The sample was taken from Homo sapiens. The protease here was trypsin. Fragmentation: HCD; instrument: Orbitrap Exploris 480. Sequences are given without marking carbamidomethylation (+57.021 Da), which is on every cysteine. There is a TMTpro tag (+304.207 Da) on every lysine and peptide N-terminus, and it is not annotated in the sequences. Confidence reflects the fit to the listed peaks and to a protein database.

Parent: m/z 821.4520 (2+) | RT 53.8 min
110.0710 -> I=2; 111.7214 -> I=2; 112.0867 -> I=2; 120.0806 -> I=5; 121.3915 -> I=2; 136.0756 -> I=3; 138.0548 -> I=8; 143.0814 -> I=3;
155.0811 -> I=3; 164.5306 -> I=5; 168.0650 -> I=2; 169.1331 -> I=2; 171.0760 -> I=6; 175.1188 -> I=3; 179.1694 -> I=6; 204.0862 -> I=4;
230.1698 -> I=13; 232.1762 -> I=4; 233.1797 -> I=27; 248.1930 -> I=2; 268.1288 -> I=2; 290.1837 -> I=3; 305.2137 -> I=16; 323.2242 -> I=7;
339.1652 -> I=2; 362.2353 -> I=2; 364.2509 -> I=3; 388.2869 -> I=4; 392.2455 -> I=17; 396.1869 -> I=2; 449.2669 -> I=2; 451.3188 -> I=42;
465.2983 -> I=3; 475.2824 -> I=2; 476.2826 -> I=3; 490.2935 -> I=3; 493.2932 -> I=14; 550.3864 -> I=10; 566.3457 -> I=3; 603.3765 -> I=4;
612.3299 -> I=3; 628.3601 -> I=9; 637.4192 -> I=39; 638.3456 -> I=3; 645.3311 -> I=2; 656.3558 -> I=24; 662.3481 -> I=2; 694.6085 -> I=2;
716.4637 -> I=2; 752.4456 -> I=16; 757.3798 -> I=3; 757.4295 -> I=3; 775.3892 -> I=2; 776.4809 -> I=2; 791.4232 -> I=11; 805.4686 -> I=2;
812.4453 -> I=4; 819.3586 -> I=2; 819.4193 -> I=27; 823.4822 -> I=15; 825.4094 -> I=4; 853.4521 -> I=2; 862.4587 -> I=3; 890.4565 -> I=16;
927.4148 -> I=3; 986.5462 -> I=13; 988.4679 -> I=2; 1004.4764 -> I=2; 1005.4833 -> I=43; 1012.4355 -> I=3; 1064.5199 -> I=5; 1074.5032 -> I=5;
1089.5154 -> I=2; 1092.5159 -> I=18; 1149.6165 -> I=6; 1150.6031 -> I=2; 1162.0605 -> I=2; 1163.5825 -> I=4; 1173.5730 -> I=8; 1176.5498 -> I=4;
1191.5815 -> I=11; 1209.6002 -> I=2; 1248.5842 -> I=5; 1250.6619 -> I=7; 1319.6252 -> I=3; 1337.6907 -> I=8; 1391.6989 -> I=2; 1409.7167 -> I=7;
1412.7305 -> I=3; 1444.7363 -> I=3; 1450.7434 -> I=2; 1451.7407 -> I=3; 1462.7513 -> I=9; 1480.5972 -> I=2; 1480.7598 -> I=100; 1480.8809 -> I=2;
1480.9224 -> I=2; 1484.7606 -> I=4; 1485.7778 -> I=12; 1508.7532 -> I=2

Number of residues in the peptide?
9 residues.

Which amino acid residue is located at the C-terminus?
Residue: lysine (K).

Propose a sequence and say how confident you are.
STYYADSVK, 0.99

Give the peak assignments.
| m/z | ion |
|---|---|
| 451.3188 | y1 |
| 550.3864 | y2 |
| 637.4192 | y3 |
| 752.4456 | y4 |
| 823.4822 | y5 |
| 986.5462 | y6 |
| 1149.6165 | y7 |
| 1250.6619 | y8 |
| 392.2455 | b1 |
| 493.2932 | b2 |
| 656.3558 | b3 |
| 819.4193 | b4 |
| 890.4565 | b5 |
| 1005.4833 | b6 |
| 1092.5159 | b7 |
| 1191.5815 | b8 |
| 805.4686 | y5-H2O |
| 475.2824 | b2-H2O |
| 638.3456 | b3-H2O |
| 1074.5032 | b7-H2O |
| 1173.5730 | b8-H2O |
| 364.2509 | a1 |
| 465.2983 | a2 |
| 628.3601 | a3 |
| 791.4232 | a4 |
| 862.4587 | a5 |
| 1064.5199 | a7 |
| 1163.5825 | a8 |
| 812.4453 | precursor-H2O 2+ |
| 136.0756 | imm Y |
| 305.2137 | tag ion |

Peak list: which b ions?
b1, b2, b3, b4, b5, b6, b7 and b8.

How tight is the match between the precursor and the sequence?
The theoretical m/z is 821.4526, which gives an error of -0.8 ppm.